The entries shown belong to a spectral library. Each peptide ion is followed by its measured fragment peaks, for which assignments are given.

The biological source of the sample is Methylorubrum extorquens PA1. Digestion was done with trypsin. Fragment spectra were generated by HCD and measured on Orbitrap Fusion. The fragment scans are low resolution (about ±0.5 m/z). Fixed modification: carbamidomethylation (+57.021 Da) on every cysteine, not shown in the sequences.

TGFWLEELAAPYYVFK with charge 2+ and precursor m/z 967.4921
120.21	322	Imm-F
129.11	163	y1-H2O
159.11	590	?
261.08	306	?
272.22	249	?
294.31	366	y2
306.01	497	?
334.13	255	?
391.03	214	?
424.24	384	?
464.22	181	a4
492.24	512	b4
514.45	167	?
541.15	154	?
548.32	206	?
556.40	223	y4
587.91	180	?
605.39	417	b5
689.66	212	?
716.50	157	b6-H2O
734.66	156	?
814.73	158	?
816.49	773	y6
817.41	206	y6 iso1
887.57	749	y7
933.54	207	?
946.37	400	?
949.82	155	?
950.54	211	?
954.92	159	?
958.58	999	?
959.66	260	?
964.43	355	?
1062.69	191	?
1071.67	387	y9
1143.51	546	?
1144.14	374	?
1200.67	286	y10
1271.26	154	?
1329.68	206	y11
P(correct): 99%

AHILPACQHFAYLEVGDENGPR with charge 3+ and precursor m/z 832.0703
169.04	183	?
175.16	191	y1
192.10	225	?
209.17	773	b2
213.17	182	?
298.10	289	?
302.15	165	b6^2
306.77	156	?
322.22	857	b3
399.20	233	?
479.74	164	?
500.39	227	?
513.01	155	?
514.84	216	b9^2
588.22	175	b10^2
640.49	199	?
675.44	224	?
705.45	177	b12^2
717.56	187	?
741.95	355	b20^3
744.35	199	y7
751.86	238	?
760.17	315	?
802.82	161	?
808.64	210	y21^3
813.17	185	?
814.11	260	?
823.40	165	?
843.40	168	y8
899.86	224	?
1014.55	439	?
1030.88	788	y18^2
1031.56	363	?
1049.53	317	?
1050.47	172	?
1085.61	177	y10
1087.52	999	?
1143.94	378	y20^2
1144.87	235	?
1221.59	185	?
P(correct): 99%

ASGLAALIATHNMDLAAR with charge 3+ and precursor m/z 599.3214
131.16	218	a2
143.23	198	?
169.08	239	?
171.18	259	?
175.19	197	y1
185.24	240	?
198.06	415	b3-H2O
199.22	267	?
211.16	196	?
215.11	399	?
227.16	270	?
230.18	197	?
256.09	263	?
258.09	181	?
301.10	325	?
303.27	191	?
329.03	227	b4
392.53	208	?
426.40	186	b10-H2O^2
430.25	425	y4
464.61	343	?
514.76	323	y9^2
550.27	659	y10^2
606.64	512	y11^2
607.50	298	?
663.45	648	y12^2
670.58	325	?
699.15	857	y13^2
725.50	218	y14-H2O^2
734.59	999	y14^2
784.49	308	?
790.41	286	y7
791.40	218	?
819.70	418	y16^2
849.00	321	?
910.51	220	y8-NH3
927.50	228	y8
1028.56	295	y9
1099.57	540	y10
1110.57	202	?
P(correct): 99%